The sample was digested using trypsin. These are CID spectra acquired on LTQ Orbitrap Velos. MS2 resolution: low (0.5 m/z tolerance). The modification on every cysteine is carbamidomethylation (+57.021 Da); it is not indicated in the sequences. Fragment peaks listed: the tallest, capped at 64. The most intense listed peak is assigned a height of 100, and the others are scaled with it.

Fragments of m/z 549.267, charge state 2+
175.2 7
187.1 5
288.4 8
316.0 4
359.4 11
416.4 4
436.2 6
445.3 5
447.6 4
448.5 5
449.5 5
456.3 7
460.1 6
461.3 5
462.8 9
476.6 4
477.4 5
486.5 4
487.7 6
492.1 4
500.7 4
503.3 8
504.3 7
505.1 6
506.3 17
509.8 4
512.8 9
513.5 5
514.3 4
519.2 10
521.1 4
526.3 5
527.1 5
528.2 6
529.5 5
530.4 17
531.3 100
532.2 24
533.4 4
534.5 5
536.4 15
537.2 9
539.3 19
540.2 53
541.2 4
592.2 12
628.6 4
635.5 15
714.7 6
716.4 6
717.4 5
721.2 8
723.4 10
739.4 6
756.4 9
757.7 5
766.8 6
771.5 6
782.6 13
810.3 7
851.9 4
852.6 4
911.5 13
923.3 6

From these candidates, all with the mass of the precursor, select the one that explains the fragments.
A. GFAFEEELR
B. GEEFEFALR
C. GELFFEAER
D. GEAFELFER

Final answer: B, GEEFEFALR.

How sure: 0.99
Marked peaks: 175.2 (y1), 288.4 (y2), 359.4 (y3), 506.3 (y4), 635.5 (y5), 782.6 (y6), 911.5 (y7), 187.1 (b2), 592.2 (b5), 739.4 (b6), 810.3 (b7), 445.3 (b4-H2O), 540.2 (parent-H2O++)